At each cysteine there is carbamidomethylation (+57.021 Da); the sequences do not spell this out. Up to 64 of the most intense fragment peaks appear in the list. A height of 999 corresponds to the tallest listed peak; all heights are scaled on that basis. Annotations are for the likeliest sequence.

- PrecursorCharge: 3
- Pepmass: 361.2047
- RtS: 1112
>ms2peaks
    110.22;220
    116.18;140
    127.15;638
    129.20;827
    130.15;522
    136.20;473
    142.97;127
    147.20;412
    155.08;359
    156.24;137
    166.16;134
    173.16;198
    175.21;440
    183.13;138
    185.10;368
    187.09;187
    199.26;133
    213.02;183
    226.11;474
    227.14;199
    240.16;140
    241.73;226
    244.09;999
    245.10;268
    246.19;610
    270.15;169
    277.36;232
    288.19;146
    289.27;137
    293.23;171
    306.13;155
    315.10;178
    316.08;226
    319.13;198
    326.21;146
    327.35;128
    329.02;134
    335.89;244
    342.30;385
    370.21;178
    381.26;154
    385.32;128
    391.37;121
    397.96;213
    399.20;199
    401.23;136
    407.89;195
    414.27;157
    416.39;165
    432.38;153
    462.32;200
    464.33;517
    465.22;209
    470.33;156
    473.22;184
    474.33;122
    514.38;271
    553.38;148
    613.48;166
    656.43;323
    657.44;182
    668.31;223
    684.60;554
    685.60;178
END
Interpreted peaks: y1 (147.20) | y2 (244.09) | y3 (315.10) | y4 (414.27) | y7^2 (407.89) | y8^2 (464.33) | y9^3 (342.30) | b2 (155.08) | b5^2 (270.15) | b6 (668.31) | y2-H2O (226.11) | a2 (127.15) | a3 (240.16)
Shortlist:
1. GPLRDEVAPK	0.99
Mods: none
Molecular formula: C47H80N14O15
Calculated mass: 1080.5928 Da
Intensity explained: 29%
Bond coverage: 8 of 9
Source protein: ATP-dependent protease ATPase subunit HslU (hslU, A9W0F3)
Location: 42-51
Species: Methylorubrum extorquens

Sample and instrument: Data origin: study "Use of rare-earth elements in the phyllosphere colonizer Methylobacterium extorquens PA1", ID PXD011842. Species sampled: Methylorubrum extorquens PA1. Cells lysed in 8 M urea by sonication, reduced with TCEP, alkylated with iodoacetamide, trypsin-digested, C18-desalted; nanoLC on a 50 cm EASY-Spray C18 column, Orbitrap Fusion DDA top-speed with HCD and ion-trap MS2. The sample: strain: PA1; material: bacterial cells. enzyme=trypsin. Acquisition details: instrument Orbitrap Fusion, fragmentation HCD. Fragment m/z values are accurate only to about 0.5.